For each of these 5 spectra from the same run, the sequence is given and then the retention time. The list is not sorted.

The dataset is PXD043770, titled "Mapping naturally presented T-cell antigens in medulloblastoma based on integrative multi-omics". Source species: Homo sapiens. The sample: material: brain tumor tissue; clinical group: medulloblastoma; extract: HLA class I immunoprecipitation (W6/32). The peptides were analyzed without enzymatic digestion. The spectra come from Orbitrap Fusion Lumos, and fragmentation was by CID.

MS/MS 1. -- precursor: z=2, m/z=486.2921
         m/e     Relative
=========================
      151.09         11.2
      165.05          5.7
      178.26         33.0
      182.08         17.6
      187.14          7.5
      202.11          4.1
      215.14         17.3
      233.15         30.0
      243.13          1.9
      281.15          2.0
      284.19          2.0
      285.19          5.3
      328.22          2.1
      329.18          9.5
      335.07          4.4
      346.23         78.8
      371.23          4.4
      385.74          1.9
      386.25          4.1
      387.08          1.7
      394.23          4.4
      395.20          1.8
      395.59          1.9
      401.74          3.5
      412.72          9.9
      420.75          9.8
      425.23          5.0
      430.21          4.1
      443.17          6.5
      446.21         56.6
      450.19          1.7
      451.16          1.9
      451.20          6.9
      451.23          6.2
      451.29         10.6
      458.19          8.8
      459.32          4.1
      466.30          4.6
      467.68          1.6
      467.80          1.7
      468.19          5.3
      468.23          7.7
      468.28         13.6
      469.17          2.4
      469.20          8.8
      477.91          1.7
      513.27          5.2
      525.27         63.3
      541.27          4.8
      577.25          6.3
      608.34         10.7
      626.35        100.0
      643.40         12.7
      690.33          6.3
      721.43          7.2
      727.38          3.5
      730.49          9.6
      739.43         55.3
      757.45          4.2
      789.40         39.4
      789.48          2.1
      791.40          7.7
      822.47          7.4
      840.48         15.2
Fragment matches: 233.15 = y2 +TL, 346.23 = y3 +I, 459.32 = y4 +I, 643.40 = y6 +PS, 757.45 = y7 +N, 215.14 = b2 +TI, 329.18 = b3 +N, 513.27 = b5 +PS, 626.35 = b6 +I, 739.43 = b7 +I, 840.48 = b8 +T, 328.22 = y3-H2O, 608.34 = b6-H2O, 721.43 = b7-H2O, 822.47 = b8-H2O, 187.14 = a2
Top candidate: TINPSIITL
Confidence: high, 99%
Probably co-isolated: GAMGIM(ox)LVY, charge 2, m/z 485.74; its peaks: 182.08 = y1, 281.15 = y2, 394.23 = y3, 430.21 = b5, 541.27 = y4, 577.25 = b6, 690.33 = b7, 789.40 = b8
Recorded at 74.6 min

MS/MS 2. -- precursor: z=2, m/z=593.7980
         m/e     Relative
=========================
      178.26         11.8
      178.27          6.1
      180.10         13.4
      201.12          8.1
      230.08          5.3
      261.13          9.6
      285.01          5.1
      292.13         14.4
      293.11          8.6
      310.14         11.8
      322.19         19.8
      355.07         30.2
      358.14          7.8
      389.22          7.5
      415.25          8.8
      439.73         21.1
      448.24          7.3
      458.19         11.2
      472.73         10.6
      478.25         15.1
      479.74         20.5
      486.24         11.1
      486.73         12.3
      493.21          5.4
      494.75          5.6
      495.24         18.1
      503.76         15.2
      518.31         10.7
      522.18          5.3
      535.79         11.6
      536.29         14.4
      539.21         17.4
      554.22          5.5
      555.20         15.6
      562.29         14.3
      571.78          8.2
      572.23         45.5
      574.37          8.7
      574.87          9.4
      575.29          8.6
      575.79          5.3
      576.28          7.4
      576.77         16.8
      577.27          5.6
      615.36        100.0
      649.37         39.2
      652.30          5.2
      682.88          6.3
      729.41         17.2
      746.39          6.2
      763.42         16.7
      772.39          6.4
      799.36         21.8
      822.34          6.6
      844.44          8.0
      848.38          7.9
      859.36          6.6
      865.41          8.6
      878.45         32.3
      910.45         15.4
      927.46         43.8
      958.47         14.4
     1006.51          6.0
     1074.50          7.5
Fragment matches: 322.19 = y2 +FR, 518.31 = y4 +PV, 615.36 = y5 +P, 729.41 = y6 +N, 844.44 = y7 +D, 958.47 = y8 +N, 479.74 = y8^2, 536.29 = y9^2 +I, 458.19 = b4, 572.23 = b5 +N, 865.41 = b8 +PPV, 554.22 = b5-H2O, 555.20 = b5-NH3, 848.38 = b8-NH3, 201.12 = a2
Top candidate: DINDNPPVFR
Confidence: high, 99%
Probably co-isolated: IM(ox)KFINDQY, charge 2, m/z 594.29; its peaks: 261.13 = b2, 310.14 = y2, 389.22 = b3, 539.21 = y4, 649.37 = b5, 763.42 = b6, 799.36 = y6, 878.45 = b7, 927.46 = y7, 1006.51 = b8, 1074.50 = y8
Recorded at 48.6 min

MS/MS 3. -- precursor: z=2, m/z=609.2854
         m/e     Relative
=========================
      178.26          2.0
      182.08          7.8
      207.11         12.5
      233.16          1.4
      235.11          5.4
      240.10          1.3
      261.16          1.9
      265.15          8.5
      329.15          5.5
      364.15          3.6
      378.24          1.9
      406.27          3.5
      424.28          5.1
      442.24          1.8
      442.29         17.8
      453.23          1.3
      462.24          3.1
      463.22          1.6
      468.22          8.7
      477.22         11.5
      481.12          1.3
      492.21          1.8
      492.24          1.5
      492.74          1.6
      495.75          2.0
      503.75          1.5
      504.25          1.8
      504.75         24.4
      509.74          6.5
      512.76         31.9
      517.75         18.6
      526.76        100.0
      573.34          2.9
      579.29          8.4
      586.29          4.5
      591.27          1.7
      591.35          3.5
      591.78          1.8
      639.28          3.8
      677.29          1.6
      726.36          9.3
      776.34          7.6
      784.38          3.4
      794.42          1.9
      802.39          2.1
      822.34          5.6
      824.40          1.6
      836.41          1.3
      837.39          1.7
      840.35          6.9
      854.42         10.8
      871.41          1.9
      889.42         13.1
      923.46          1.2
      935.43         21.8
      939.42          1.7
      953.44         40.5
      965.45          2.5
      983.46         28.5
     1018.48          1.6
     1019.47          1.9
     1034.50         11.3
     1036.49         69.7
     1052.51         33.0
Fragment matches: 182.08 = y1 +Y, 329.15 = y2 +F, 442.24 = y3 +L, 579.29 = y4 +H, 726.36 = y5 +F, 854.42 = y6 +Q, 983.46 = y7 +E, 492.24 = y7^2, 235.11 = b2 +SF, 364.15 = b3 +E, 492.21 = b4 +Q, 639.28 = b5 +F, 776.34 = b6 +H, 889.42 = b7 +L, 1036.49 = b8 +F, 837.39 = y6-NH3, 965.45 = y7-H2O, 871.41 = b7-H2O, 1018.48 = b8-H2O, 1019.47 = b8-NH3, 509.74 = b8-H2O^2, 207.11 = a2, 492.74 = y7^2 isotope
Top candidate: SFEQFHLFY
Confidence: high, 99%
Probably co-isolated: EEDRFYLVF, charge 2, m/z 609.30; its peaks: 265.15 = y2, 378.24 = y3, 677.29 = b5, 840.35 = b6, 953.44 = b7, 1052.51 = b8
Recorded at 76.1 min

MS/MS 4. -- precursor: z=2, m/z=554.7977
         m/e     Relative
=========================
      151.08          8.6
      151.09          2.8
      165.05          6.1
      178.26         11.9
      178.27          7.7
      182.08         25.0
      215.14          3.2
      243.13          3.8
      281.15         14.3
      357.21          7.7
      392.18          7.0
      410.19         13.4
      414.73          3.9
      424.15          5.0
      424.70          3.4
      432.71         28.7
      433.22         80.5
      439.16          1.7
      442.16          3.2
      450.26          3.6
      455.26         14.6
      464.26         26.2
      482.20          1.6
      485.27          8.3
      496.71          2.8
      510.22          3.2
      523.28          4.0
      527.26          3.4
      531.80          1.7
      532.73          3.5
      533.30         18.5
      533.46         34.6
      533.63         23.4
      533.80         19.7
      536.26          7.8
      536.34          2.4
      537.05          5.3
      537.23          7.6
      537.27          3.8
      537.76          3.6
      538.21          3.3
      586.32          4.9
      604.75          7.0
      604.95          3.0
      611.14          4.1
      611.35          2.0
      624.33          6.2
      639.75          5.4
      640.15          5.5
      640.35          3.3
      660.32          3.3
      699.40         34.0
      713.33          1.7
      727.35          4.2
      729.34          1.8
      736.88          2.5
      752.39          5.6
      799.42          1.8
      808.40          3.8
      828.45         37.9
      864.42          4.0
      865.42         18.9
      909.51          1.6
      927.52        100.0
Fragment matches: 182.08 = y1 +Y, 281.15 = y2 +V, 410.19 = y3 +E, 523.28 = y4 +I, 624.33 = y5 +T, 752.39 = y6 +Q, 357.21 = b3 +KEV, 485.27 = b4 +Q, 586.32 = b5 +T, 699.40 = b6 +I, 828.45 = b7 +E, 414.73 = b7^2, 927.52 = b8 +V, 464.26 = b8^2, 392.18 = y3-H2O, 909.51 = b8-H2O, 455.26 = b8-H2O^2, 215.14 = internal-TI, 243.13 = internal-IE
Top candidate: KEVQTIEVY
Confidence: high, 99%
Recorded at 41.6 min

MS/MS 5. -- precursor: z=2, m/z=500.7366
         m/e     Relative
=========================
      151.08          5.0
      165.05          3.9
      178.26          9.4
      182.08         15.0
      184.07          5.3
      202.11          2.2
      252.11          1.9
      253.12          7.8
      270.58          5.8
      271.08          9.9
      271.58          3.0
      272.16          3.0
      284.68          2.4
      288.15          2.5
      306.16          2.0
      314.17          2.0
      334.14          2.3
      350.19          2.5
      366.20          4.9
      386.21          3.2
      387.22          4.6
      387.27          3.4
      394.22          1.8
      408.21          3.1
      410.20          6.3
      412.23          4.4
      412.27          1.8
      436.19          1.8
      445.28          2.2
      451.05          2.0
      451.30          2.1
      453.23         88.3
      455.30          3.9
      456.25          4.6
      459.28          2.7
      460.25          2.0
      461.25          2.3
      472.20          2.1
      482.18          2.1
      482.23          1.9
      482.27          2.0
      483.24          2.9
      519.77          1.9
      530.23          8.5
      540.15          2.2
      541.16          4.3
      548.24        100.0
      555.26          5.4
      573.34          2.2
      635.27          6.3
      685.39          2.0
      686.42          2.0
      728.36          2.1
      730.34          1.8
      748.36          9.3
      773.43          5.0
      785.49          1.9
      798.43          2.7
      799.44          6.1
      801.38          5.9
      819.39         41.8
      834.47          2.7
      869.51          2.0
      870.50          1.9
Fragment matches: 182.08 = y1 +Y, 253.12 = y2 +A, 366.20 = y3 +L, 453.23 = y4 +S, 334.14 = b3 +VSM(ox), 548.24 = b5 +DV, 635.27 = b6 +S, 748.36 = b7 +L, 819.39 = b8 +A, 530.23 = b5-H2O, 730.34 = b7-H2O, 801.38 = b8-H2O, 272.16 = internal-SLA
Top candidate: VSM(ox)DVSLAY
Confidence: high, 99%
Recorded at 53.6 min